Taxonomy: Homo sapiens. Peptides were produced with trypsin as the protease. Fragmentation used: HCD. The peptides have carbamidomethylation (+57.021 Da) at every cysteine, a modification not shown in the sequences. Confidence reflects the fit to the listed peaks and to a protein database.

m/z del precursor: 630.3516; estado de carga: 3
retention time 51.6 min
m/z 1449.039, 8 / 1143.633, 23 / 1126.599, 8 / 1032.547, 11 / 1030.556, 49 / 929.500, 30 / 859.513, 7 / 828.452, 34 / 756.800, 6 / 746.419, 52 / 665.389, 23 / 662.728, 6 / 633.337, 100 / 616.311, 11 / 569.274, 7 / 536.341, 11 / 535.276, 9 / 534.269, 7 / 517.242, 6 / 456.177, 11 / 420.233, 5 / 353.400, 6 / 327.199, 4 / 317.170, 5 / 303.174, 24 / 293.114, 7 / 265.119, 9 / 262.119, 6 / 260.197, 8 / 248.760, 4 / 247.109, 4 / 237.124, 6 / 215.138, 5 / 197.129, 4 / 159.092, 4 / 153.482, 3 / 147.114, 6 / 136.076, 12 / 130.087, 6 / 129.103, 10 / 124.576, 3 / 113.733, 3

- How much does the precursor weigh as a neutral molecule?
  The expression (m/z − 1.00728) × 3 evaluates to 1888.033 Da.

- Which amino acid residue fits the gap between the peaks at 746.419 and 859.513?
  The gap comes to 113.094. The residue that fits is leucine or isoleucine (L/I), residue mass 113.084.

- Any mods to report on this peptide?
  No modification to report.

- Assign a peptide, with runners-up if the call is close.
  {"SGKFNVLLTTYEYIIK": "almost certain, 99%"}

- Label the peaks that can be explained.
  129.10 = y1-H2O; 130.09 = y1-NH3; 136.08 = imm Y; 147.11 = y1; 197.13 = int LT-H2O; 215.14 = int LT; 237.12 = int TY-CO; 247.11 = int TY-H2O; 260.20 = y2; 262.12 = int FN; 265.12 = int TY; 293.11 = int YE; 317.17 = b6^2; 456.18 = int YEY; 517.24 = b5-NH3; 534.27 = b5; 536.34 = y4; 616.31 = b6-NH3; 633.34 = b6; 665.39 = y5; 746.42 = b7; 828.45 = y6; 859.51 = b8; 929.50 = y7; 1030.56 = y8; 1126.60 = y9-NH3; 1143.63 = y9

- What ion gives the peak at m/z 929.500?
  Identity of m/z 929.500: y7 - the last 7 residues (TYEYIIK), charge 1+.